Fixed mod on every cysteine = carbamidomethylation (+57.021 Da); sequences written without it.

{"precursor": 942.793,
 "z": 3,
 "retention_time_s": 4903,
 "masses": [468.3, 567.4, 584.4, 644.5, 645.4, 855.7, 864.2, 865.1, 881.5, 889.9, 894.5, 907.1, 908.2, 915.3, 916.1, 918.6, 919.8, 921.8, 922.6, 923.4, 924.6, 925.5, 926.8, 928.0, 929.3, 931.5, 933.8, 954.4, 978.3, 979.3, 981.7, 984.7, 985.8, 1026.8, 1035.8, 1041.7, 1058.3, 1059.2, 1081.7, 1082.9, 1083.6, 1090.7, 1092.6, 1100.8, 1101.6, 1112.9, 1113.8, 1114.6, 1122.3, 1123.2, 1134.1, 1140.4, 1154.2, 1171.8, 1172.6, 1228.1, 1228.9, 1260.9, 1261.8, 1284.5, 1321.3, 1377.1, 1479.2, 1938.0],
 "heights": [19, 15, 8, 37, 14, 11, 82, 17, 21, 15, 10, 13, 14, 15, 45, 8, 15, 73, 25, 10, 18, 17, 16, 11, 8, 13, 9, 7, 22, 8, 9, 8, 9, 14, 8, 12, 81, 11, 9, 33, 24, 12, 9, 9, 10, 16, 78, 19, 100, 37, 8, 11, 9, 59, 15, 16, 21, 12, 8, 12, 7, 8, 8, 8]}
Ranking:
1. QGWLVQCLDPLQFM(+15.99)SLHIPEENR [0.99]
Formula: C125H192N34O37S2
Calculated mass: 2825.3629 Da
Share of listed intensity explained: 50%
Protein: Ryanodine receptor 2 (Ryr2, E9Q401)
Residues: 1616-1638
Protein's organism: Mus musculus
Stretches of unproven order: Q1-G2, P10-L16, E20-R23
Peak annotations: 644.5 y5; 894.5 y7 +HI; 864.2 y14^2+; 921.8 y15^2+ +D; 978.3 y16^2+ +L; 1058.3 y17^2+ +C; 1122.3 y18^2+ +Q; 1171.8 y19^2+ +V; 1228.1 y20^2+ +L; 1321.3 y21^2+ +W; 881.5 y21^3+; 584.4 b5; 1035.8 b17^2+; 1140.4 b19^2+ +IP; 1938.0 y16-NH3; 468.3 b4-NH3; 567.4 b5-NH3; 1026.8 b17-H2O^2+; 1082.9 b18-H2O^2+; 1260.9 b21-H2O^2+; 645.4 y5 13C

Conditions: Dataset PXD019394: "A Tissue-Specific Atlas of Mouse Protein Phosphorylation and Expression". The sample comes from Mus musculus. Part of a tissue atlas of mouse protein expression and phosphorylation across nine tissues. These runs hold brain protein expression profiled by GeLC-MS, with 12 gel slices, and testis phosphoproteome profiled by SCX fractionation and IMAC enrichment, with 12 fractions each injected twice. Conditions of this sample: run type: fraction series; material: brain; extract: whole proteome, in-gel tryptic digest; fraction: 1. Digestion was done with trypsin. Peptides were fragmented with CID and the spectra were recorded on LTQ Orbitrap. Fragment tolerance: 0.5 m/z.